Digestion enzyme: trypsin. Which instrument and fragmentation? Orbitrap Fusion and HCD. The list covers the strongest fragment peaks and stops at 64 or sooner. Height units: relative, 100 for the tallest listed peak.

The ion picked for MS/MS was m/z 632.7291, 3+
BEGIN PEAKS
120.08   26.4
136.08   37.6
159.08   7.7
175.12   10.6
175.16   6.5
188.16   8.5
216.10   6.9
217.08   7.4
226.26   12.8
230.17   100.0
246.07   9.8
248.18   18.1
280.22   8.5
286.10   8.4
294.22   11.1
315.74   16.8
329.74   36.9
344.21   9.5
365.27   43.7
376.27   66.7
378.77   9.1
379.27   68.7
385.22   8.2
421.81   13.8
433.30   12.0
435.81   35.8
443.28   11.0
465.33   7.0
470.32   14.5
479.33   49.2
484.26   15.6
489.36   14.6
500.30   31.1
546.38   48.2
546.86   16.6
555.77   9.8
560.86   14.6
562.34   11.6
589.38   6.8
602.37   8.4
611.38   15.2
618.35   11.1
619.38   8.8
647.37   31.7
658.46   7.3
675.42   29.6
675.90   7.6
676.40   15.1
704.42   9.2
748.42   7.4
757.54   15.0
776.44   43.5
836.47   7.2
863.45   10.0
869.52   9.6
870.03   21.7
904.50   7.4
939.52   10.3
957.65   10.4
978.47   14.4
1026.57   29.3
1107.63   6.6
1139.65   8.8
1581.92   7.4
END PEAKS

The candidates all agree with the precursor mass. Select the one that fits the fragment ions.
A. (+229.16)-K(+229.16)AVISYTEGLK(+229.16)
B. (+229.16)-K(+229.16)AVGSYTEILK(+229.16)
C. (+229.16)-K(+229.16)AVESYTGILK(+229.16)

Answer: A

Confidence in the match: 0.99
Matched peaks: 136.08 imm(Y), 230.17 cleaved tag, 294.22 b1++, 329.74 b2++, 376.27 y1, 379.27 b3++, 435.81 b4++, 470.32 b5-H2O++, 479.33 b5++, 489.36 y2, 546.38 y3, 560.86 b6++, 602.37 b7-H2O++, 611.38 b7++, 658.46 b2, 675.42 y4, 675.90 b8++, 704.42 b9++, 757.54 b3, 957.65 b5, 1026.57 y7, 1139.65 y8